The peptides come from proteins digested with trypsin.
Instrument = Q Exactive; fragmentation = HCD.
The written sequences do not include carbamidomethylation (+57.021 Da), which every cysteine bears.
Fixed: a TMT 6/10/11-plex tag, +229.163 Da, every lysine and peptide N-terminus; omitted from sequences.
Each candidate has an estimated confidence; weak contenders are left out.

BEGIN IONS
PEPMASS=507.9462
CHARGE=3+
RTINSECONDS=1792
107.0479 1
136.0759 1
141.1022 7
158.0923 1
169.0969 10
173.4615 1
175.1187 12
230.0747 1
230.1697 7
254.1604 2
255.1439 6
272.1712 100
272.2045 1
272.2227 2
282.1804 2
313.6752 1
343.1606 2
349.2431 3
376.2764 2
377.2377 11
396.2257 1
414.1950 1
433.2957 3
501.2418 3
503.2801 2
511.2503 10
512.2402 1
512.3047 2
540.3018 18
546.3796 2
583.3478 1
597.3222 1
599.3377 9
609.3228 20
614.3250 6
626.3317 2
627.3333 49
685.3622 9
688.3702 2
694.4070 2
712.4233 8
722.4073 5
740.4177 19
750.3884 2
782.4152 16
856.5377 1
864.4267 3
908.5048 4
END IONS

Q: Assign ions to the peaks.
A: 175.12 = y1 +R | 272.17 = y2 +P | 501.24 = y4 +ND | 614.33 = y5 +L | 685.36 = y6 +A | 782.42 = y7 +P | 377.24 = b1 +F | 540.30 = b2 +Y | 627.33 = b3 +S | 740.42 = b4 +L | 908.50 = b6 +PA | 158.09 = y1-NH3 | 254.16 = y2-H2O | 255.14 = y2-NH3 | 609.32 = b3-H2O | 722.41 = b4-H2O | 349.24 = a1 | 512.30 = a2 | 599.34 = a3 | 712.42 = a4 | 141.10 = internal PA-CO | 169.10 = internal PA | 230.07 = internal ND | 282.18 = internal LPA | 343.16 = internal LND | 396.23 = internal PALN | 414.20 = internal ALND | 511.25 = internal PALND | 136.08 = Y immonium | 230.17 = cleaved tag

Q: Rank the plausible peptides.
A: {"FYSLPALNDPR": "99%"}

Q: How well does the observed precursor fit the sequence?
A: From the calculated m/z, 507.9469, an error of -1.5 ppm follows.